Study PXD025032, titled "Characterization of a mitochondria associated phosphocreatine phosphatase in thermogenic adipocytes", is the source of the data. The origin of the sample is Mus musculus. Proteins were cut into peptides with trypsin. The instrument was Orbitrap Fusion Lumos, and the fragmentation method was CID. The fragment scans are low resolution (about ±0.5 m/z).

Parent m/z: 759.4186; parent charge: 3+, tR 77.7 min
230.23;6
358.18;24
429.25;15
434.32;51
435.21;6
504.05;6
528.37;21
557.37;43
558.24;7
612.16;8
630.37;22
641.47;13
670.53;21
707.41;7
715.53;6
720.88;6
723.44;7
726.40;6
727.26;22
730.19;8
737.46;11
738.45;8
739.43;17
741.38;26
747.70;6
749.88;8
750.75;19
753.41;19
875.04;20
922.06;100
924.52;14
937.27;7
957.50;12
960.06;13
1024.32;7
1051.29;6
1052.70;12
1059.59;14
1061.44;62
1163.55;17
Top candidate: [+229.1629]-QAVLDK[+229.1629]PETLSSDASTR
ID confidence: secure
Mods: a TMT 6/10/11-plex tag on the N-terminus and a TMT 6/10/11-plex tag on K6; Chemical formula: C91[13C]8H168N24[15N]2O34; Theoretical neutral mass: 2275.2425 Da; Intensity explained: 60%; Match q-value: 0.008; Source protein: Very long-chain specific acyl-CoA dehydrogenase, mitochondrial (Acadvl, P50544); Protein's organism: Mus musculus; Cleavage: one end was not made by the enzyme; Order not shown by the fragments: D5-K6, P7-E8, S11-D13, S15-R17
What each peak is: y4 (434.32), y7 +SSD (723.44), y11 (1163.55), y14(2+) +LDK[+229.1629] (875.04), y15(2+) +V (924.52), y16(2+) +A (960.06), b1 +[+229.1629]-Q (358.18), b2 +A (429.25), b3 +V (528.37), b4 +L (641.47), b6(2+) +DK[+229.1629] (557.37), b8(2+) +PE (670.53), b9(2+) +T (720.88), b13(2+) (922.06), b14(2+) +A (957.50), b5-17 (739.43), precursor-18(3+) (753.41), y4+i (435.21)